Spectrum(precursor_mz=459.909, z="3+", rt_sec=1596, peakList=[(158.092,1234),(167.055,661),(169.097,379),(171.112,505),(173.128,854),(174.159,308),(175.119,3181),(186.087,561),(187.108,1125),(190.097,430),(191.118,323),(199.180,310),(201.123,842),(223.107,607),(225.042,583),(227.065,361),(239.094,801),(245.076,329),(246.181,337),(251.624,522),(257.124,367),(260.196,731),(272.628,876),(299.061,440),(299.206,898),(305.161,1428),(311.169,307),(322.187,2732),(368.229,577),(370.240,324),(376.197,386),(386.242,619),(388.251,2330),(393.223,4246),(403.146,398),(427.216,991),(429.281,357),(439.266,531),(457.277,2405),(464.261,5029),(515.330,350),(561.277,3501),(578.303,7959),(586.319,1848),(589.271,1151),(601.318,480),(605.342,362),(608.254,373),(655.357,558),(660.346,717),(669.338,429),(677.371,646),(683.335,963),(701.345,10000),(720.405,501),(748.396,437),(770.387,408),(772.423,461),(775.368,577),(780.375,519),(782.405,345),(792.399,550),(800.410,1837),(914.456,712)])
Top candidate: KGISAEDVNAAFR
Confidence: almost certain
Formula: C59H96N18O20 | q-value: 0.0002 | Observed mass: 1376.705 Da | Order not shown by the fragments: K1-I3
Ion assignments:
mz,ion
175.119,y_1
322.187,y_2
393.223,y_3
464.261,y_4
578.303,y_5
677.371,y_6
792.399,y_7
299.206,b_3
386.242,b_4
457.277,b_5
586.319,b_6
701.345,b_7
800.410,b_8
914.456,b_9
158.092,y_1-NH3
305.161,y_2-NH3
376.197,y_3-NH3
561.277,y_5-NH3
660.346,y_6-NH3
775.368,y_7-NH3
169.097,b_2-NH3
368.229,b_4-H2O
439.266,b_5-H2O
683.335,b_7-H2O
782.405,b_8-H2O
429.281,a_5
772.423,a_8
171.112,internal GI
173.128,internal IS-CO
186.087,internal NA
201.123,internal IS
227.065,internal ED-H2O
245.076,internal ED
257.124,internal NAA
403.146,internal SAED

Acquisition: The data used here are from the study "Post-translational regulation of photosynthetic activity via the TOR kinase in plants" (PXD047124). Organism: Nicotiana benthamiana. Protein digestion was performed with trypsin. MS instrument: Q Exactive | fragmentation: HCD.